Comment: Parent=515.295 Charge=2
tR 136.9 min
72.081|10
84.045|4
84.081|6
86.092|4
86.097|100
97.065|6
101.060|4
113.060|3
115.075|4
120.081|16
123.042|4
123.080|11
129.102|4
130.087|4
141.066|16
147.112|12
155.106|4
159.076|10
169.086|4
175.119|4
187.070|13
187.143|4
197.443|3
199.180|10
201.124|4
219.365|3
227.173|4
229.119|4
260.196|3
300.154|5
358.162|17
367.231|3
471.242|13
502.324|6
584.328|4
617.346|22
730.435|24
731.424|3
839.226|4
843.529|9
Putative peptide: ADLLDELIK
Confidence: 0.99
Next best: nothing close
Mods: none; Formula: C46H80N10O16; Calculated mass: 1028.5754 Da; Explained intensity: 71%; Cleavages seen: 6 of 8; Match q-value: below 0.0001; Observed mass: 1028.575 Da; Residues whose order the peaks leave open: A1-D2, E6-L7
Matched peaks:
y1+: 147.112
y2+: 260.196
y4+: 502.324
y5+: 617.346
y6+: 730.435
y7+: 843.529
b2+: 187.070
b3+: 300.154
y1-H2O+: 129.102
y1-NH3+: 130.087
a2+: 159.076
internal-LL-CO: 199.180
internal-DL-CO: 201.124
internal-LL: 227.173
internal-DL: 229.119
internal-LDE: 358.162
internal-LLDE: 471.242
Imm-E-H2O: 84.045
Imm-K-NH3: 84.081
Imm-L/I: 86.097

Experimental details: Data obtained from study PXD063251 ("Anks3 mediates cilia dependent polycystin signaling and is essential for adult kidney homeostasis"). Sample origin: Mus musculus. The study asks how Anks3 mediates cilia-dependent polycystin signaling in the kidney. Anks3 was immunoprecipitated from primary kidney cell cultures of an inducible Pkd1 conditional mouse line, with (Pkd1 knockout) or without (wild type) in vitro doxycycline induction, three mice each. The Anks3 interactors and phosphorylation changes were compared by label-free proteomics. Recorded for this sample: strain: Pkd1 flox/flox; Pax8rtTA; TetOCre; material: primary kidney cell culture; extract: anti-Anks3 immunoprecipitate, 75 kDa gel band. Protein digestion was performed with trypsin. Analysis was carried out on Q Exactive Plus.